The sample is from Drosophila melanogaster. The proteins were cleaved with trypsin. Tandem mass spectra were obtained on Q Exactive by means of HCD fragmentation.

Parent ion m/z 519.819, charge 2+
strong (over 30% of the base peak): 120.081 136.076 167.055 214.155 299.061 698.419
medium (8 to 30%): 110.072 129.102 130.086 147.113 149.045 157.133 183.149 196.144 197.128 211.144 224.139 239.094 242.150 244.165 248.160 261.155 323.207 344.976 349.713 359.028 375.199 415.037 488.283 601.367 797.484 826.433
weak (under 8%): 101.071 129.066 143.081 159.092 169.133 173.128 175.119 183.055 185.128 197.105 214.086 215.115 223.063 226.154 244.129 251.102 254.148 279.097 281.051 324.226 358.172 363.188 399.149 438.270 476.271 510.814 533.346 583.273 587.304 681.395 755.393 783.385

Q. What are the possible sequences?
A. QIVPLLNNK
Assignment confidence: 99%
Competing matches: n/a

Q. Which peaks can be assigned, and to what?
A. 147.11 [y1], 261.16 [y2], 375.20 [y3], 488.28 [y4], 601.37 [y5], 698.42 [y6], 349.71 [y6^2], 797.48 [y7], 242.15 [b2], 438.27 [b4], 129.10 [y1-H2O], 130.09 [y1-NH3], 244.13 [y2-NH3], 358.17 [y3-NH3], 681.40 [y6-NH3], 224.14 [b2-H2O], 323.21 [b3-H2O], 533.35 [b5-H2O], 101.07 [a1], 214.16 [a2], 510.81 [prec-H2O^2], 324.23 [internal PLL]

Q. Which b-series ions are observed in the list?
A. b2 and b4.